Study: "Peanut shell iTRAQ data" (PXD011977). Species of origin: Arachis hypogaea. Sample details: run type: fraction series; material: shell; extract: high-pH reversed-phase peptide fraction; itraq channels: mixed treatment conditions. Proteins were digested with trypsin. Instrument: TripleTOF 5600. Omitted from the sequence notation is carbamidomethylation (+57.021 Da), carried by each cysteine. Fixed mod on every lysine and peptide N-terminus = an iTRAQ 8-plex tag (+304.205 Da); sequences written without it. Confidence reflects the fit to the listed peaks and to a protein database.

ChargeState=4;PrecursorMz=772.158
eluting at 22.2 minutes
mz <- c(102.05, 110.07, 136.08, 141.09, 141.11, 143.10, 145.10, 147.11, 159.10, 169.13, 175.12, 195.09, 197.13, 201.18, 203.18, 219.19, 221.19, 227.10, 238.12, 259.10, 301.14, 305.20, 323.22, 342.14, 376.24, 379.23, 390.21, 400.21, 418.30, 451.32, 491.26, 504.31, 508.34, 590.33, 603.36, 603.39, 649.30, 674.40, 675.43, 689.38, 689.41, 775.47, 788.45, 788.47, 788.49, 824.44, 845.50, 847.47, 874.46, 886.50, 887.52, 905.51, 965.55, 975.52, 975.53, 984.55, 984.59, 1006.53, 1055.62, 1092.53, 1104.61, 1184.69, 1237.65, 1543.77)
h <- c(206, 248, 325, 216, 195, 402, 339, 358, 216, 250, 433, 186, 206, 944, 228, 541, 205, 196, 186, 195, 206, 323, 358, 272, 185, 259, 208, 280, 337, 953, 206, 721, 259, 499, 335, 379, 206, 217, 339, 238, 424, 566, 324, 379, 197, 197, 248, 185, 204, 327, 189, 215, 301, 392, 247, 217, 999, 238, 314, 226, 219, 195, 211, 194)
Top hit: AQVATEAEAGTPASQNAEAPVVVVTGASR (probable)
Mods: only the fixed ones
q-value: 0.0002
Taxon: Arachis hypogaea
Order not shown by the fragments: A1-Q2, V3-A4, E6-A7, E8-E18, G26-S28
Fragment annotation:
| m/z | ion |
|---|---|
| 175.12 | y1 |
| 390.21 | y4 |
| 491.26 | y5 |
| 504.31 | b2 |
| 590.33 | y6 |
| 674.40 | b4 |
| 689.38 | y7 |
| 775.47 | b5 |
| 788.47 | y8 |
| 886.50 | b6-H2O |
| 887.52 | y9 |
| 975.53 | b7 |
| 984.59 | y10 |
| 1055.62 | y11 |